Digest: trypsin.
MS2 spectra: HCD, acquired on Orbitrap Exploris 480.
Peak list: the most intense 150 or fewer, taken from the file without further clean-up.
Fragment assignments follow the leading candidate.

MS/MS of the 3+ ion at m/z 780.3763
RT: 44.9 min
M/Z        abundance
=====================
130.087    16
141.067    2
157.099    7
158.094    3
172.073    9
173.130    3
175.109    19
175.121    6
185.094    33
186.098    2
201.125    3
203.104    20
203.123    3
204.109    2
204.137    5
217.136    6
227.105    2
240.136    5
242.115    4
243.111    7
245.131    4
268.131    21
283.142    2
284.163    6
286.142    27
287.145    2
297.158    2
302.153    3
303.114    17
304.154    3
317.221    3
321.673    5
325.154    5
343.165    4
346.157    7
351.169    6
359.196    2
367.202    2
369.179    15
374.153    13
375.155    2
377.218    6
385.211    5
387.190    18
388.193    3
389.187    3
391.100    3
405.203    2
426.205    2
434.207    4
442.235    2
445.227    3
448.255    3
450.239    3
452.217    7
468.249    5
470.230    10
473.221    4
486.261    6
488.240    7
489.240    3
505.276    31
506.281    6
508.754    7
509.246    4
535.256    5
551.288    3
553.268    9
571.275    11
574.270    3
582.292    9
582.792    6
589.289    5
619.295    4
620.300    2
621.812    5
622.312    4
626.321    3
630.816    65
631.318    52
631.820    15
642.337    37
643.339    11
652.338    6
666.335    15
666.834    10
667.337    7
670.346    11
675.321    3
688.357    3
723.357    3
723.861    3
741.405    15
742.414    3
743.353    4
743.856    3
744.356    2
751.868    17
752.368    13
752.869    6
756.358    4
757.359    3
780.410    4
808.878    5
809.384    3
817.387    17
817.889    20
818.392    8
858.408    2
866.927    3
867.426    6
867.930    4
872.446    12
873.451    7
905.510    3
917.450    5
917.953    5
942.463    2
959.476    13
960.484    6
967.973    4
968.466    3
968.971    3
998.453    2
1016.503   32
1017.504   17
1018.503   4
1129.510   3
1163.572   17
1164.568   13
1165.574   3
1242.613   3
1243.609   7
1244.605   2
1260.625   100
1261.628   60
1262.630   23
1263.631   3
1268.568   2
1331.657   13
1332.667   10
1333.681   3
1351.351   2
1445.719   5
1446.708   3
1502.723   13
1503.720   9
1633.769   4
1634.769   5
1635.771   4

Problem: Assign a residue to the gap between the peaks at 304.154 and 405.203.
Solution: Observed 101.049, residue mass 101.048, matched to threonine (T).

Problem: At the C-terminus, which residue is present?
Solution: Arginine [R].

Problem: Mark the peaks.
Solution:
y1-NH3 158.094
int GN 172.073
int TV-CO 173.130
a2 175.109
y1 175.121
b2-H2O 185.094
b2-H2O iso1 186.098
int TV 201.125
b2 203.104
b2 iso1 204.109
int PF-CO 217.136
int GNA 243.111
int PF 245.131
int NAP 283.142
b3-H2O 286.142
b3-H2O iso1 287.145
int PFG 302.153
int MGN 303.114
b3 304.154
y6 2+ 321.673
int MGNA 374.153
int MGNA iso1 375.155
y3 377.218
b4-H2O 387.190
b4-H2O iso1 388.193
int TVMG 389.187
b4 405.203
y4 448.255
b5-H2O 488.240
b5-H2O iso1 489.240
y5 505.276
y5 iso1 506.281
y10 2+ 508.754
y11 2+ 582.292
y11 2+ iso1 582.792
b6-H2O 589.289
int PFGSMV 619.295
int PFGSMV iso1 620.300
y12-H2O 2+ 621.812
y12-H2O 2+ iso1 622.312
y12 2+ 630.816
y12 2+ iso1 631.318
y12 2+ iso2 631.820
y6 642.337
y6 iso1 643.339
y13 2+ 666.335
y13 2+ iso1 666.834
y13 2+ iso2 667.337
b7-H2O 688.357
y14 2+ 723.357
y14 2+ iso1 723.861
y7 741.405
y7 iso1 742.414
y15-NH3 2+ 743.353
y15-NH3 2+ iso1 743.856
y15-NH3 2+ iso2 744.356
y15 2+ 751.868
y15 2+ iso1 752.368
y15 2+ iso2 752.869
y16-NH3 2+ 808.878
y16-NH3 2+ iso1 809.384
y16 2+ 817.387
y16 2+ iso1 817.889
y16 2+ iso2 818.392
y17-NH3 2+ 858.408
y17 2+ 866.927
y17 2+ iso1 867.426
y17 2+ iso2 867.930
y8 872.446
y8 iso1 873.451
y18 2+ 917.450
y18 2+ iso1 917.953
y9 959.476
y9 iso1 960.484
y19 2+ 967.973
y19 2+ iso1 968.466
y19 2+ iso2 968.971
y10 1016.503
y10 iso1 1017.504
y10 iso2 1018.503
y11 1163.572
y11 iso1 1164.568
y11 iso2 1165.574
y12-H2O 1242.613
y12-NH3 1243.609
y12-NH3 iso1 1244.605
y12 1260.625
y12 iso1 1261.628
y12 iso2 1262.630
y12 iso3 1263.631
y13 1331.657
y13 iso1 1332.667
y13 iso2 1333.681
y14 1445.719
y15 1502.723
y15 iso1 1503.720
y16 1633.769
y16 iso1 1634.769
y16 iso2 1635.771

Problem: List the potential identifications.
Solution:
* TTTTTTVMGNAPFGSMVHGATTR (0.99)